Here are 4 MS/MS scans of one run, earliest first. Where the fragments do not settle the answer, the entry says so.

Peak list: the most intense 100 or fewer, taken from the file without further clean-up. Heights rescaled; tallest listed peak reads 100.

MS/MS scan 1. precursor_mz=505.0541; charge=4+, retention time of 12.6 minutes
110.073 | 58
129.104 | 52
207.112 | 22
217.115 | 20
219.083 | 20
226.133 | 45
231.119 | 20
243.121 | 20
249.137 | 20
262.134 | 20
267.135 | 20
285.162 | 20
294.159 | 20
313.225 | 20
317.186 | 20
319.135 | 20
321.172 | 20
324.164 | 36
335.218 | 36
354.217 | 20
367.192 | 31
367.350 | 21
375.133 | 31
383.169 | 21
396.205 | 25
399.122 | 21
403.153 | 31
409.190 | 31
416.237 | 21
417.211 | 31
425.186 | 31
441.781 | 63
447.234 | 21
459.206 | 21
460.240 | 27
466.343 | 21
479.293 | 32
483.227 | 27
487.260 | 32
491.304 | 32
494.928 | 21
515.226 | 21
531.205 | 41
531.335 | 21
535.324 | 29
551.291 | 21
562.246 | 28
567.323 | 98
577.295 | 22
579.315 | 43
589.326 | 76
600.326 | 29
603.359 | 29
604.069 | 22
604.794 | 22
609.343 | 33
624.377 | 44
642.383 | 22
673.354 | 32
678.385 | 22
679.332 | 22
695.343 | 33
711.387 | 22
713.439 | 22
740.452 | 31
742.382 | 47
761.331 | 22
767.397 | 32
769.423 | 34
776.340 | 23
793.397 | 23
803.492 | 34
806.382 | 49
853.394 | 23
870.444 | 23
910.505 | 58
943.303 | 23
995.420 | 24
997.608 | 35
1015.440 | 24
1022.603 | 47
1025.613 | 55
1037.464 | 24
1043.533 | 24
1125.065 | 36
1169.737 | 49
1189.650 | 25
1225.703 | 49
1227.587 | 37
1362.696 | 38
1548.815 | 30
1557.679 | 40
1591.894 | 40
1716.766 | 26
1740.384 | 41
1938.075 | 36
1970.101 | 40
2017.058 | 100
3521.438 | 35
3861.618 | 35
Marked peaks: no ion series assigned
ID: unassigned

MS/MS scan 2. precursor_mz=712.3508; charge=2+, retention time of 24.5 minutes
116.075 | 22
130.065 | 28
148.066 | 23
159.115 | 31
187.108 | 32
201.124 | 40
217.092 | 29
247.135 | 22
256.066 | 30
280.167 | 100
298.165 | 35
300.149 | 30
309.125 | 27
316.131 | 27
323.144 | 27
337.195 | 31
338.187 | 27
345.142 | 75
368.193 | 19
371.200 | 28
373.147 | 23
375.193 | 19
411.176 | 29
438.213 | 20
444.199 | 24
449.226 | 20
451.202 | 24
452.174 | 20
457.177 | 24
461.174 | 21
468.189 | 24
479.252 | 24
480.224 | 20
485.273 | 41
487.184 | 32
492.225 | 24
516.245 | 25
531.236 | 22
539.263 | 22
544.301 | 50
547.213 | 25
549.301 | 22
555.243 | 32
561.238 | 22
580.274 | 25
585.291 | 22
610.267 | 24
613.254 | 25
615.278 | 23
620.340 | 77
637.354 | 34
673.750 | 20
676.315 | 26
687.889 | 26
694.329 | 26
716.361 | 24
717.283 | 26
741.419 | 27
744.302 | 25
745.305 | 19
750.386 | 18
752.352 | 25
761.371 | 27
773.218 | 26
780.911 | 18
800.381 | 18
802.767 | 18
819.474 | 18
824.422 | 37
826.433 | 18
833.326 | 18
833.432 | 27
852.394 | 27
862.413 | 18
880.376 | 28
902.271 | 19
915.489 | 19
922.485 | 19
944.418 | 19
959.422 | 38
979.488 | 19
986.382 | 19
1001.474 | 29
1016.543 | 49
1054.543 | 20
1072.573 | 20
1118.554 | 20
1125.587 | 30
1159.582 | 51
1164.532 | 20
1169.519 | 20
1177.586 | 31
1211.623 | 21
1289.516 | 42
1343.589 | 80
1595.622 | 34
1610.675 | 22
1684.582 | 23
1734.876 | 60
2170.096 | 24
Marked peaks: 544.301 y5; 833.432 y8 +STT; 201.124 b2 +VT; 1177.586 b11; 1159.582 b11-18
ID: VTQDFSTTPLSVE [tentative]

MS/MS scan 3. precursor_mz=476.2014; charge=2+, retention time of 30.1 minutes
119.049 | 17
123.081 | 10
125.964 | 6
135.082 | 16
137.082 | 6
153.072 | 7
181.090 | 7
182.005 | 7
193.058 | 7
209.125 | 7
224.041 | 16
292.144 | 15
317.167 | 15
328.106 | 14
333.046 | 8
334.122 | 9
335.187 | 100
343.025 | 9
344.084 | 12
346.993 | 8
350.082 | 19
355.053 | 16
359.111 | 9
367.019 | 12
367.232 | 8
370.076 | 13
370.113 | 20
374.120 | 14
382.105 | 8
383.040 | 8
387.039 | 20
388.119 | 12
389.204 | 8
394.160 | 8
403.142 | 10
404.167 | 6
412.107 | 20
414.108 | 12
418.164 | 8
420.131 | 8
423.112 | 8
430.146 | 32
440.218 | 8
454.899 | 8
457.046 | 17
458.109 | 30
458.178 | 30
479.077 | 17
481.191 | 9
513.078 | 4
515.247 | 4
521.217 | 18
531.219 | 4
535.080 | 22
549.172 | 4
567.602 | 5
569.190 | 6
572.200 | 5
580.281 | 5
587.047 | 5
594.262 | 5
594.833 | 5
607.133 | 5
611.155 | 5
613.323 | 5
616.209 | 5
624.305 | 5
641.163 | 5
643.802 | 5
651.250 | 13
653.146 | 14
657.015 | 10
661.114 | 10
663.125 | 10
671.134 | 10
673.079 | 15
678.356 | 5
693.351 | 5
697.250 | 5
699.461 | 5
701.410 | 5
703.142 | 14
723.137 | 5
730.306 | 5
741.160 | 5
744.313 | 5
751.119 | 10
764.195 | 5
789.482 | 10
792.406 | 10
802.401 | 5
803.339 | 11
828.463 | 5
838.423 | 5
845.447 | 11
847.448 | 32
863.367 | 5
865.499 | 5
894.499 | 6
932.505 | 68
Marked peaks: no ion series assigned
ID: unassigned

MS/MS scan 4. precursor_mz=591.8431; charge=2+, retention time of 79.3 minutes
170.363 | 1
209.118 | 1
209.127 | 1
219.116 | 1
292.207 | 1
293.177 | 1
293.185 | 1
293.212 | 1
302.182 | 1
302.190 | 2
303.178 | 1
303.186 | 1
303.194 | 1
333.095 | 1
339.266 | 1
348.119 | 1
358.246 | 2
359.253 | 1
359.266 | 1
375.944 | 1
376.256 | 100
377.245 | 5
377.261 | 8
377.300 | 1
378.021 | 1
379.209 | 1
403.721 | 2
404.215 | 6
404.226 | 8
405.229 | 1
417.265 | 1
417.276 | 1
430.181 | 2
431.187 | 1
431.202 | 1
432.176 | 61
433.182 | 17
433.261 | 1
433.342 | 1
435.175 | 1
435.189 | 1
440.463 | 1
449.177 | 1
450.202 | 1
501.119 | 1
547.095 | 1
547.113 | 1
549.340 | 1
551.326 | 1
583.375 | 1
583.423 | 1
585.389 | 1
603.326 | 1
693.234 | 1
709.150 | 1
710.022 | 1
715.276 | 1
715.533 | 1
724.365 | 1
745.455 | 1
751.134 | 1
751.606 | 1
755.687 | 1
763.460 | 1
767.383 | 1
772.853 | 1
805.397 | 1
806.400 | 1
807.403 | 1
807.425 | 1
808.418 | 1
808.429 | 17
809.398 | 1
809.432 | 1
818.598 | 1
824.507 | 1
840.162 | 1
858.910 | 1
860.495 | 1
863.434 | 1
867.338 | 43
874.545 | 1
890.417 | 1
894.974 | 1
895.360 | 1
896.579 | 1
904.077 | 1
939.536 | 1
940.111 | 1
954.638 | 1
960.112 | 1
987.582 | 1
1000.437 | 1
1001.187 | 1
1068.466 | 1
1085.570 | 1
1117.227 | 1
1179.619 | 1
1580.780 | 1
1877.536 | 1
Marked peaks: no ion series assigned
ID: no peptide assigned

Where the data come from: The biological source of the sample is Homo sapiens. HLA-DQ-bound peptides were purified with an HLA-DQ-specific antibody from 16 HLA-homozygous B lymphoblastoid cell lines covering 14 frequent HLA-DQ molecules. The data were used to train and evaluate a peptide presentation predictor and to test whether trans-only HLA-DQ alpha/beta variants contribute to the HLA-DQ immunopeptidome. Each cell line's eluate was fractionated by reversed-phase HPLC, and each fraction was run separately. Sample details: run type: fraction series; strain: IHW09052; material: HLA-homozygous B lymphoblastoid cells; medium: RPMI with 15% fetal bovine serum and sodium pyruvate; extract: HLA-DQ-bound peptides (SPVL3 antibody affinity eluate); fraction: RP-HPLC fraction 21. Undigested sample; no protease applied. MS used: TripleTOF 5600.